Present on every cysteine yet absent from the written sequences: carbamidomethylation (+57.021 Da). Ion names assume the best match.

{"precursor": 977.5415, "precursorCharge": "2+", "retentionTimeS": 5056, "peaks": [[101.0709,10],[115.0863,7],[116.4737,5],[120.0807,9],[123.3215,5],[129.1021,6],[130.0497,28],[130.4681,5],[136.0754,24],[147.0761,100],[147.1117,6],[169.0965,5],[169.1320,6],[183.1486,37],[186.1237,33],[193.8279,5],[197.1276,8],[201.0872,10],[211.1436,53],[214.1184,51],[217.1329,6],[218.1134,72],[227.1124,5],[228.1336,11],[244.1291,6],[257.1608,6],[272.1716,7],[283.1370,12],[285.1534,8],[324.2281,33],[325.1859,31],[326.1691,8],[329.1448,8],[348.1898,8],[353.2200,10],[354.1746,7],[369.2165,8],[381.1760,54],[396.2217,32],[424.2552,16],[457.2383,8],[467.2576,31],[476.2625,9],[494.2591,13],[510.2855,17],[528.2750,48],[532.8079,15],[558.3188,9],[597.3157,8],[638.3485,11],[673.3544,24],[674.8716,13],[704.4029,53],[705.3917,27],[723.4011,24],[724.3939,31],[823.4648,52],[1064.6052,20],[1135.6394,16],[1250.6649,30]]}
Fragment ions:
101.0709,Imm-Q
130.0497,y1-NH3
136.0754,Imm-Y
147.0761,y1
169.0965,internal-AP
169.1320,internal-PV-CO
183.1486,internal-PL-CO
186.1237,a2
197.1276,internal-PV
201.0872,y2-NH3
211.1436,internal-PL
214.1184,b2
218.1134,y2
228.1336,internal-VQ
244.1291,internal-DK
324.2281,internal-PLL
326.1691,internal-DPL
329.1448,b3
348.1898,internal-LYA
381.1760,y3
424.2552,internal-PVVQ
457.2383,b4
467.2576,b9-H2O²⁺
476.2625,b9²⁺
494.2591,y4
528.2750,b5
532.8079,b10²⁺
704.4029,y6
724.3939,b7
823.4648,b8
1064.6052,b10
1135.6394,b11
1250.6649,b12
Call: NVDKAPVVQLADPLLYAQ - confident, 99%
Chemical formula: C89H144N22O27 | Intensity explained: 74% | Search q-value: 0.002 | Peptide ends: one end was not made by the enzyme

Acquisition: The sample was sourced from Drosophila melanogaster. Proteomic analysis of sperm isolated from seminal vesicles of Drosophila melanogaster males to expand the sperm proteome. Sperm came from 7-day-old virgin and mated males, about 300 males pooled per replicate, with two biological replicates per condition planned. Recorded for this sample: strain: w1118; material: sperm from seminal vesicles; time: 7 days old; medium: cornmeal medium. Proteolysis: trypsin. Instrument = Q Exactive.